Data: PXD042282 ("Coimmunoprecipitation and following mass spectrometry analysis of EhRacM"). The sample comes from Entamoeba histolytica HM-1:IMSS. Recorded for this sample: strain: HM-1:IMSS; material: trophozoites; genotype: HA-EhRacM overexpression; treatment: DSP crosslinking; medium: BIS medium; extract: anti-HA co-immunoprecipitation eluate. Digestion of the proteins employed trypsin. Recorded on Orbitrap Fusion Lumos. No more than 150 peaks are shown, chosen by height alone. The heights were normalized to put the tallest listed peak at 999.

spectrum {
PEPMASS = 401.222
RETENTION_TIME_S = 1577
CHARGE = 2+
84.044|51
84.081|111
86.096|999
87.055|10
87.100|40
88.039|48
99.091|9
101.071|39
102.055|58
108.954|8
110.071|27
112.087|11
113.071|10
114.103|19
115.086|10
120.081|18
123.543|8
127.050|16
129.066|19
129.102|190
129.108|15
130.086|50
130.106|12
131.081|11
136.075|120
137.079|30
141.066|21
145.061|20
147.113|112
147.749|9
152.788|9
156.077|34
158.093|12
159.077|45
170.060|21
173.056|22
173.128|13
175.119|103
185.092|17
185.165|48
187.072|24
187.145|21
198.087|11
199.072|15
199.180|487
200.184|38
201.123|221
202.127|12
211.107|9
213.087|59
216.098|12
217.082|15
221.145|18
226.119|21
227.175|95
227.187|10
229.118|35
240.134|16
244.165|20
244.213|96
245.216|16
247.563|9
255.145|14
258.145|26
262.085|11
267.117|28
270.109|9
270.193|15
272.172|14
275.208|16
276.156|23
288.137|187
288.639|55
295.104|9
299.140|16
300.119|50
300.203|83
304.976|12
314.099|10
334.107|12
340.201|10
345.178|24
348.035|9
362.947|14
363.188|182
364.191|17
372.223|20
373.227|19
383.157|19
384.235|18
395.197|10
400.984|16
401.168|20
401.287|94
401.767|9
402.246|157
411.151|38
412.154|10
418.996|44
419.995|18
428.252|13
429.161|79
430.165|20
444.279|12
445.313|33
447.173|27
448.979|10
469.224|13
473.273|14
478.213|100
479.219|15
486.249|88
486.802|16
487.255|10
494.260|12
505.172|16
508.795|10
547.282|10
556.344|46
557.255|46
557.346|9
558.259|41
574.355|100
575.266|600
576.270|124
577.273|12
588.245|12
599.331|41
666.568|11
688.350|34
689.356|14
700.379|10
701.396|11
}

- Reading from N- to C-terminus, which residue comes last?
  Lysine, K.

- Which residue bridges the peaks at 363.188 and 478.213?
  The observed gap, 115.025, agrees with the residue mass of aspartate (D), 115.027.

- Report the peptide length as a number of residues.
  It has 7 residues.

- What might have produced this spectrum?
  #1 ILPDSEK, 98%

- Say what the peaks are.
  immonium E-H2O = 84.044 | immonium K-NH3 = 84.081 | immonium L/I = 86.096 | immonium L/I M+1 = 87.100 | immonium D = 88.039 | immonium E = 102.055 | y1-H2O+ = 129.102 | y1-NH3+ = 130.086 | y1-H2O+ M+1 = 130.106 | y1+ = 147.113 | int. PD-CO = 185.092 | int. SE-H2O = 199.072 | a2+ = 199.180 | a2+ M+1 = 200.184 | int. PD = 213.087 | int. SE = 217.082 | b2+ = 227.175 | y2-H2O+ = 258.145 | y2+ = 276.156 | y5++ = 288.137 | y5++ M+1 = 288.639 | int. PDS = 300.119 | y3-H2O+ = 345.178 | y3+ = 363.188 | y3+ M+1 = 364.191 | int. PDSE = 429.161 | int. PDSE M+1 = 430.165 | y4+ = 478.213 | y4+ M+1 = 479.219 | y5-H2O+ = 557.255 | y5+ = 575.266 | y5+ M+1 = 576.270 | y5+ M+2 = 577.273 | y6+ = 688.350 | y6+ M+1 = 689.356

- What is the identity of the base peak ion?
  m/z 86.096, ion immonium L/I, the immonium ion of leucine or isoleucine.

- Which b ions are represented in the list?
  b2.

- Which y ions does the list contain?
  y1, y2, y3, y4, y5 and y6.